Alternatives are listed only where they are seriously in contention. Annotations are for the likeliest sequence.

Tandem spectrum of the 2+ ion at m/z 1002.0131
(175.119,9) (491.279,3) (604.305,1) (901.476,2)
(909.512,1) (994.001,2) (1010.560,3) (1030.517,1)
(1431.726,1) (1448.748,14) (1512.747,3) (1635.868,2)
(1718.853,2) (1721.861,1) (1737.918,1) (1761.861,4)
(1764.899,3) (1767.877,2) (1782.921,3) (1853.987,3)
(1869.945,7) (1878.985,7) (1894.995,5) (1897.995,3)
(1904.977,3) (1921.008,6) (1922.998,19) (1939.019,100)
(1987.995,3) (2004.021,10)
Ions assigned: y1 at 175.12, y5 at 604.31, y12 at 1512.75, b2 at 491.28, b5 at 909.51, y8-64 at 901.48, y9-64 at 1030.52, y12-64 at 1448.75, b12-64 at 1635.87, b13-64 at 1764.90
Proposed peptide: (+304.21)-ADYVREM(+15.99)LTTQAER, 0.90
Modifications: a TMTpro tag on the N-terminus and oxidation on M7; Formula: C78[13C]7H140N22[15N]2O29S; Monoisotopic mass: 2002.0114 Da; Precursor mass error: +0.1 ppm; Bond coverage: 4 of 13; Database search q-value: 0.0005; Source protein: Myosin regulatory light chain 2, ventricular/cardiac muscle isoform (MYL2, P10916); Position in protein: 116-129; Species: Homo sapiens; Precursor neutral mass: 2002.012 Da; Order not fixed by the main ion series: A1-D2, Y3-R5, E6-T9, T10-E13

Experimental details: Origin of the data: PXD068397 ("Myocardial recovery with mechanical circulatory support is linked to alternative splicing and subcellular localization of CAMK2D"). Species sampled: Homo sapiens. Heart tissue reduced/alkylated (TCEP, chloroacetamide), SP3 Lys-C/trypsin digestion, TiO2 then Fe-NTA phosphopeptide enrichment, TMTpro labelling, high-pH reversed-phase fractionation into 12 fractions, nanoLC C18 on Q Exactive HF-X, DDA top15 HCD. Digestion protease: trypsin. Acquired on Q Exactive HF-X. Note that fragments of known charge are reported as if singly charged.